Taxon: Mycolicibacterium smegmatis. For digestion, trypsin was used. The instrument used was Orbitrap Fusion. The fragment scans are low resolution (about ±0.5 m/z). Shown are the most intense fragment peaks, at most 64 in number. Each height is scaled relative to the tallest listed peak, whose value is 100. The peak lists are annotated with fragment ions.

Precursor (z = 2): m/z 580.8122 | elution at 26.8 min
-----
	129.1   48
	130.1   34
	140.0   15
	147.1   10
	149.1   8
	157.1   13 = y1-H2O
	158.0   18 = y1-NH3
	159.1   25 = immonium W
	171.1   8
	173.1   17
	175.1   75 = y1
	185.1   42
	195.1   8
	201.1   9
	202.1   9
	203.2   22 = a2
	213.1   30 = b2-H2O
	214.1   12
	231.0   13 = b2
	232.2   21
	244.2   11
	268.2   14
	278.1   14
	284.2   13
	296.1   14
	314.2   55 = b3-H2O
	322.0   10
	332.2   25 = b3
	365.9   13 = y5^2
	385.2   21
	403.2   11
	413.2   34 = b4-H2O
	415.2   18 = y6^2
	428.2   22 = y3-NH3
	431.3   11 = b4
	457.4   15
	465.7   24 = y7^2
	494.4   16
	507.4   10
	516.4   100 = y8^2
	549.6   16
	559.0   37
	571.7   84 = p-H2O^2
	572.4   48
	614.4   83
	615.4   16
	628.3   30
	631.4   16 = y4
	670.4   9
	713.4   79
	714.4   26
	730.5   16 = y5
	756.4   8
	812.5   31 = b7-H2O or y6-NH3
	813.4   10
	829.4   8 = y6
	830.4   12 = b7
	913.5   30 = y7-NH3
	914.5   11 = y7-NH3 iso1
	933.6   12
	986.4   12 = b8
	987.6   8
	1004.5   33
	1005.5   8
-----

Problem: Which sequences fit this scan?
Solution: ETTVVWNRR, 99%

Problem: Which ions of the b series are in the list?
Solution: b2, b3, b4, b7 and b8.

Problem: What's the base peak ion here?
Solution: Identity of m/z 516.4: y8^2 - the last 8 residues (TTVVWNRR), charge 2+.